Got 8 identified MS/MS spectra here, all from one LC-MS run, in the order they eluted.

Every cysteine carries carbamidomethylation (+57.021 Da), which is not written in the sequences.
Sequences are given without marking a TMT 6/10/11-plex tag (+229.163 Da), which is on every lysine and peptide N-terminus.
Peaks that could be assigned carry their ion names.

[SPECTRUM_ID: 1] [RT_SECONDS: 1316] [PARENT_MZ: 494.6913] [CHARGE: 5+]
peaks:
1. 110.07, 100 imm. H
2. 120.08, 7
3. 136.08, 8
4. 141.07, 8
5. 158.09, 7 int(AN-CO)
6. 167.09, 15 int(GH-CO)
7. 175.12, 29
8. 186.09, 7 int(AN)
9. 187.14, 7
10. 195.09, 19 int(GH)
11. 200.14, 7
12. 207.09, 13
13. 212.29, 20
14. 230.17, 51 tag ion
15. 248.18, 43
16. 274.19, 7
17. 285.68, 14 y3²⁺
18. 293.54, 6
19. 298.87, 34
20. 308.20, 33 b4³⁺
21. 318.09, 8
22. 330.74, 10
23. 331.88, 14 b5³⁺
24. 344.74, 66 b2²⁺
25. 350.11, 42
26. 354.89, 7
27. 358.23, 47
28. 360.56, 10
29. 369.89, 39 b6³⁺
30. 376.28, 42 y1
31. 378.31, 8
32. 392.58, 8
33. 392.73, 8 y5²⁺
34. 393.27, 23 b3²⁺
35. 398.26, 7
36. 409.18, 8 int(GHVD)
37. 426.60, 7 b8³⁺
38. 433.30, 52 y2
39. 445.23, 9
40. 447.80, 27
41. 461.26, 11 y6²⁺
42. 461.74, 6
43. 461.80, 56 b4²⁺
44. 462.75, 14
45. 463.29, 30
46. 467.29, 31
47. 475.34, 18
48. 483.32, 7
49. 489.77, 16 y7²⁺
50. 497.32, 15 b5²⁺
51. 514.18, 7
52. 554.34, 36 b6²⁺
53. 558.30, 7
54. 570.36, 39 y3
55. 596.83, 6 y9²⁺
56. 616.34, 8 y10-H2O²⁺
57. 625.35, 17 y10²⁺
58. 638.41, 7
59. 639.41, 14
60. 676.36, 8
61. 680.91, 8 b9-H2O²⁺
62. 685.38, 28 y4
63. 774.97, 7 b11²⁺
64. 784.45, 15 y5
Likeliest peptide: TKPHANIGTIGHVDHGK
ID confidence: high
Chemical formula: C101[13C]12H184N29[15N]3O29; Organism: Synechococcus elongatus

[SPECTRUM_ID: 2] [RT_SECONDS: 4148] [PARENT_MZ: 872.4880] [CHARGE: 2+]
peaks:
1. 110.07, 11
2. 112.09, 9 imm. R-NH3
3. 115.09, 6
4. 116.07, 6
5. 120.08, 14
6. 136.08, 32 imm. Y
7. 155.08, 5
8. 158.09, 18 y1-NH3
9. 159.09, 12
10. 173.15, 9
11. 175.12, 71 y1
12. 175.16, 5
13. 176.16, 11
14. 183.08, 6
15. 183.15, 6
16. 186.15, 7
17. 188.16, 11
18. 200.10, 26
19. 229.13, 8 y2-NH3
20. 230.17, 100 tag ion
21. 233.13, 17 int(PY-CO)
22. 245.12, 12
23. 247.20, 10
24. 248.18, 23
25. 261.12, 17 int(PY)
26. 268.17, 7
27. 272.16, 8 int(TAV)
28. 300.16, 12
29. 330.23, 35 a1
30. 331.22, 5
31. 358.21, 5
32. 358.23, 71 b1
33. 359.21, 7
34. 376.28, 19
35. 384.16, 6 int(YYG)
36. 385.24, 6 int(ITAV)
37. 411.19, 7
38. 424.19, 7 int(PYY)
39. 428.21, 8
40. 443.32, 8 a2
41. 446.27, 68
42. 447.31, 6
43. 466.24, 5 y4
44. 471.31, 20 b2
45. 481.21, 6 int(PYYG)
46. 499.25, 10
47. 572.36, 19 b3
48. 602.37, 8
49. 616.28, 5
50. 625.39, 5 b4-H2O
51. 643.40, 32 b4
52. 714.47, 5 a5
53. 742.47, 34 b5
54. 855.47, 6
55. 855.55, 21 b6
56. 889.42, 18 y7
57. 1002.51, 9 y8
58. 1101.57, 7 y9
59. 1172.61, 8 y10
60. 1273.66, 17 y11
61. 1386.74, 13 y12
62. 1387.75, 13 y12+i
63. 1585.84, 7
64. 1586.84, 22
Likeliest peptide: QITAVLPYYGYAR
ID confidence: high
Chemical formula: C80[13C]4H127N18[15N]O21

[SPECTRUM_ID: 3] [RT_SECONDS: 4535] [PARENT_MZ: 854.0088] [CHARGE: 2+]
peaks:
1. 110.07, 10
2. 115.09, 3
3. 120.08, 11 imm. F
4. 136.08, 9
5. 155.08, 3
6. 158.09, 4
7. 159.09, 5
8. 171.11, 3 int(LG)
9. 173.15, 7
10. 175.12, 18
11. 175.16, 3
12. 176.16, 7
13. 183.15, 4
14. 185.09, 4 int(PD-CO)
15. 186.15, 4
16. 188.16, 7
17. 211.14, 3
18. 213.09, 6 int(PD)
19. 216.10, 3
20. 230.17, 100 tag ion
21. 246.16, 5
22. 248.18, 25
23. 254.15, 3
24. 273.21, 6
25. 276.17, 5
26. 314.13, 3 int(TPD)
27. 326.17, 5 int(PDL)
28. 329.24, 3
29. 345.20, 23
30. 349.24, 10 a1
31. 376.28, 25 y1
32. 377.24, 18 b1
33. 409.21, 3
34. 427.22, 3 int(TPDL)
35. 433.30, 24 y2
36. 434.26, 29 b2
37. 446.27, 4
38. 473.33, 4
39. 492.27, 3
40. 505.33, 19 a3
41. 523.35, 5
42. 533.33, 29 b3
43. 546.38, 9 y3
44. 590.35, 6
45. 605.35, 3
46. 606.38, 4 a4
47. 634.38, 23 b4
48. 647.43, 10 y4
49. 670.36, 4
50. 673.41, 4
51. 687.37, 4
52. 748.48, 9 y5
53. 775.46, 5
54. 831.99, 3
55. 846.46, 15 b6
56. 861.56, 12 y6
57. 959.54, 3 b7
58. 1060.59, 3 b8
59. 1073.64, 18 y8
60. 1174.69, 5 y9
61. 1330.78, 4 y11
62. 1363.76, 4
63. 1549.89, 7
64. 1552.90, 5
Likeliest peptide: FGVTPDLTTLGK
ID confidence: high
Chemical formula: C73[13C]8H133N15[15N]2O22

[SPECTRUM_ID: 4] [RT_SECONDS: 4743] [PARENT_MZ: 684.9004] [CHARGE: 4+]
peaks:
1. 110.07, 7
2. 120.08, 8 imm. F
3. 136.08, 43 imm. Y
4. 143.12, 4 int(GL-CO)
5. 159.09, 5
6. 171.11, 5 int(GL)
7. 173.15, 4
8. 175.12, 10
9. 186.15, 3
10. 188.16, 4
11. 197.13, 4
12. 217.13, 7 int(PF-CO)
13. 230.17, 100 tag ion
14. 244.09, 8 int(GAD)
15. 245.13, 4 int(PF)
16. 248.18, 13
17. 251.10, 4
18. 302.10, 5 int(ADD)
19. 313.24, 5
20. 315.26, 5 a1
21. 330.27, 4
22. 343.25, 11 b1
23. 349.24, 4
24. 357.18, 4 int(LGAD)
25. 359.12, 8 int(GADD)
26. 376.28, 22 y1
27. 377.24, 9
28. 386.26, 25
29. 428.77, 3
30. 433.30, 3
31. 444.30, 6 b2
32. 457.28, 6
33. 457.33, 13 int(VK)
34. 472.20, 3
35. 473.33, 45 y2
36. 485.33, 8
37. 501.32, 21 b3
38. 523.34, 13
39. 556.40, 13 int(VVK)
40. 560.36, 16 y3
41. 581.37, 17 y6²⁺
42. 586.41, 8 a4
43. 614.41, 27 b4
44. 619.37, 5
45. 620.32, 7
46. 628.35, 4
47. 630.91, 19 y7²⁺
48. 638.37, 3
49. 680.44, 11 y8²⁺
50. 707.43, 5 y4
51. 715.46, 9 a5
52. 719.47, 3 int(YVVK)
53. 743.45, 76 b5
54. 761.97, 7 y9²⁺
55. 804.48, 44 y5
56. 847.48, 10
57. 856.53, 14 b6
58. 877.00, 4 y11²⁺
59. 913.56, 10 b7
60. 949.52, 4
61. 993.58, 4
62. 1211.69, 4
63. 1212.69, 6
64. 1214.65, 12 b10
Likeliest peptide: ITGLELGADDYVVKPFSPK
ID confidence: high
Chemical formula: C119[13C]12H209N24[15N]3O35

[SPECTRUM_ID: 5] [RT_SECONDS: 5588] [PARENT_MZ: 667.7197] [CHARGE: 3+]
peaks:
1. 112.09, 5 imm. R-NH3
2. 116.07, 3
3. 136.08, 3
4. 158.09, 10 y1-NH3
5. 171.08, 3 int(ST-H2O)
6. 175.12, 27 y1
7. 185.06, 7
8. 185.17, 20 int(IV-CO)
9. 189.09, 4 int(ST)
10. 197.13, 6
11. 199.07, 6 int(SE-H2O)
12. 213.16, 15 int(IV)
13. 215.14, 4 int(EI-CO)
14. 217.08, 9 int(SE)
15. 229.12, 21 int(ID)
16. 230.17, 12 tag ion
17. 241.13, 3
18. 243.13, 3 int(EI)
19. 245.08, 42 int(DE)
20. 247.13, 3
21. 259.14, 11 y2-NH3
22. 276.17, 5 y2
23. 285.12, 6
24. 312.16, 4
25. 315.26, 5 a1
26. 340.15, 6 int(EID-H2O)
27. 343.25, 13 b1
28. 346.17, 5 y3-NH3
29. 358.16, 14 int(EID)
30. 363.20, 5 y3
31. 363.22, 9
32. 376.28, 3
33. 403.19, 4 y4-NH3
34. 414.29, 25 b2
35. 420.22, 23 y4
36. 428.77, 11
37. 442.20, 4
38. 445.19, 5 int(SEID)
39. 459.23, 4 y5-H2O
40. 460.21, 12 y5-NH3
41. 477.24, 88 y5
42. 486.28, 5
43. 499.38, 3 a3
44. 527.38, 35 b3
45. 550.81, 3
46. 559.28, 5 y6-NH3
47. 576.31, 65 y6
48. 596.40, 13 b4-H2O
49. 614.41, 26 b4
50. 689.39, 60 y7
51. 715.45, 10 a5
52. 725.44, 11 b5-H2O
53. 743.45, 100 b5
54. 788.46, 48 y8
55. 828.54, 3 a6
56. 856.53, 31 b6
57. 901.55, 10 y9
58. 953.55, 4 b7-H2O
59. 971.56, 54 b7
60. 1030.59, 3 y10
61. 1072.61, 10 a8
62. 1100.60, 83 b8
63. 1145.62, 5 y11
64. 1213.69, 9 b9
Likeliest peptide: LALSEIDEIVLVGGSTR
ID confidence: high
Chemical formula: C85[13C]4H154N21[15N]O29

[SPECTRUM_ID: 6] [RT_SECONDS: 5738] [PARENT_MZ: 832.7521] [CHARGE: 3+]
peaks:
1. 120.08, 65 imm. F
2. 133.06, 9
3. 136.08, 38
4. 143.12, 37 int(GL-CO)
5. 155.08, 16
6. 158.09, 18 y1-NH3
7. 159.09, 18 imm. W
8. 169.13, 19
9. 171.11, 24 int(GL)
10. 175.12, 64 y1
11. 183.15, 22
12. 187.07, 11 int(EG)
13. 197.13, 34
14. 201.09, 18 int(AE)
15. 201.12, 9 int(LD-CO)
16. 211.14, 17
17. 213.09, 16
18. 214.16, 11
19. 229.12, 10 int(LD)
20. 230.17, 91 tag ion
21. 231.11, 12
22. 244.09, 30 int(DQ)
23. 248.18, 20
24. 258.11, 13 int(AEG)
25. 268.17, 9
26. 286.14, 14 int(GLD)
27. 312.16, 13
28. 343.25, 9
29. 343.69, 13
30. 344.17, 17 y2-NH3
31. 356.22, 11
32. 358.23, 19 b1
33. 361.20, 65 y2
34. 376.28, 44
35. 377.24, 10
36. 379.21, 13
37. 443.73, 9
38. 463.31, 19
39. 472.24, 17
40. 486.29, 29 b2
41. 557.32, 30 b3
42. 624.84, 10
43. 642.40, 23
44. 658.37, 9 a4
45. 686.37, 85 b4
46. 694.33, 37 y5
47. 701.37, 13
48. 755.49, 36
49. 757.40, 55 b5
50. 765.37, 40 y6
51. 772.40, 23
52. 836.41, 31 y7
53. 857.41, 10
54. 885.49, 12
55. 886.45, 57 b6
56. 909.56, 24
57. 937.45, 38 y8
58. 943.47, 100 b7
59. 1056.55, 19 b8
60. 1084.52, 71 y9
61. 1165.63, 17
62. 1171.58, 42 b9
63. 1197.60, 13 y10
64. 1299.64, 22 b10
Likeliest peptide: QQAEAEGLDQIFTAAGFEWR
ID confidence: high
Chemical formula: C109[13C]4H167N28[15N]O35; Organism: Synechococcus elongatus

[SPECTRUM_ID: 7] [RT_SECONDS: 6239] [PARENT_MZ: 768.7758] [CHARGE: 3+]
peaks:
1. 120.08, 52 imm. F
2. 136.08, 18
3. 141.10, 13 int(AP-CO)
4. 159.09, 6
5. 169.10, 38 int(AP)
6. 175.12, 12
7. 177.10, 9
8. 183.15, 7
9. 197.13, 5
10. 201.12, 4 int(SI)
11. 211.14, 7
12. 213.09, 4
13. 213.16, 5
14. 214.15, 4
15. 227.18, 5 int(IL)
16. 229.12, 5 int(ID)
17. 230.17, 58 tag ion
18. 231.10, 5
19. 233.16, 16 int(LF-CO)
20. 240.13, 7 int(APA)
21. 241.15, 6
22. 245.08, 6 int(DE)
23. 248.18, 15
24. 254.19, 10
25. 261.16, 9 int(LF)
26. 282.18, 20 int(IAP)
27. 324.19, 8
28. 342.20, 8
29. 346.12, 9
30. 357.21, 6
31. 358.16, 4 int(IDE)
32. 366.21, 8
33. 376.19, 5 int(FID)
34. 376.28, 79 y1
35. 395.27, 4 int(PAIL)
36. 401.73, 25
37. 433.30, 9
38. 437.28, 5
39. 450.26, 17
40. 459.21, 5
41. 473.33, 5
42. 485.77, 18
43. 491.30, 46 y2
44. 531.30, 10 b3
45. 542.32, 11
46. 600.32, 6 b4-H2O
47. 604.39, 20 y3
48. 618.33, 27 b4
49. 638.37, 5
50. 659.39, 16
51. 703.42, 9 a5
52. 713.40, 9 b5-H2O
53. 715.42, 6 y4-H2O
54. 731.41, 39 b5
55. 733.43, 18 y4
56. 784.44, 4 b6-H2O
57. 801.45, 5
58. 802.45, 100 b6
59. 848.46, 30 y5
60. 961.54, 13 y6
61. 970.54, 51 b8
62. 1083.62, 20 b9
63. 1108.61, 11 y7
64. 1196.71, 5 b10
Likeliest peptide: TAESIAPAILFIDELDK
ID confidence: high
Chemical formula: C100[13C]8H176N20[15N]2O32; Organism: Synechococcus elongatus

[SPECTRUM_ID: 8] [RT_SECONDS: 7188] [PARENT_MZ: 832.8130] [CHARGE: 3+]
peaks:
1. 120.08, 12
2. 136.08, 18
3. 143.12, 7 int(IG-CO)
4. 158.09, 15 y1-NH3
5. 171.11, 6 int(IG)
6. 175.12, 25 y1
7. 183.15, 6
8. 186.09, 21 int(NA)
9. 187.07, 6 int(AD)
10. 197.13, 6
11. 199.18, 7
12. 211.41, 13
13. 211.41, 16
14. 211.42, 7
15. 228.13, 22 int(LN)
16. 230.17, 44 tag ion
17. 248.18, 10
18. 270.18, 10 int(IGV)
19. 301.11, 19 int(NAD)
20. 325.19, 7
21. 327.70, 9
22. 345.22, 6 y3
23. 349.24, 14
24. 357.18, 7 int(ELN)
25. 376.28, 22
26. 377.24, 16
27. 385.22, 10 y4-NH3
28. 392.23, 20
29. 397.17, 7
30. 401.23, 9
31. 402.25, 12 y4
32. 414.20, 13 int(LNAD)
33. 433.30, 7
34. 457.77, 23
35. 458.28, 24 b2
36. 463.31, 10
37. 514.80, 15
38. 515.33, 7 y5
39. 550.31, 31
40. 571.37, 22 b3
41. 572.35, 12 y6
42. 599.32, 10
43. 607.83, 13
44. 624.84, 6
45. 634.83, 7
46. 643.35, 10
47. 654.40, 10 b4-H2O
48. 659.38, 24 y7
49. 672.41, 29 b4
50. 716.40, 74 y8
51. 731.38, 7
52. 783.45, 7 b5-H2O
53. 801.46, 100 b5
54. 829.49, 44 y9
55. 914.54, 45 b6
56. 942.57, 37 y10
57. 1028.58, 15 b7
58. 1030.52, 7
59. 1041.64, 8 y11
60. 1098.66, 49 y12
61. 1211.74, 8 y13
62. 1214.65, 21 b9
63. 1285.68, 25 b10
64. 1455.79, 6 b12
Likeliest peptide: LDITELNADAIGVLIGSGIGGLR
ID confidence: high
Chemical formula: C107[13C]4H191N28[15N]O35; Organism: Synechococcus elongatus

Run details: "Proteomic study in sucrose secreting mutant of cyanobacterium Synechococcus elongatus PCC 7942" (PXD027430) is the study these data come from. The sample derives from Synechococcus elongatus PCC 7942 = FACHB-805. The sample: strain: PCC 7942. Proteolysis: trypsin. Measurements were performed with Q Exactive HF as the instrument.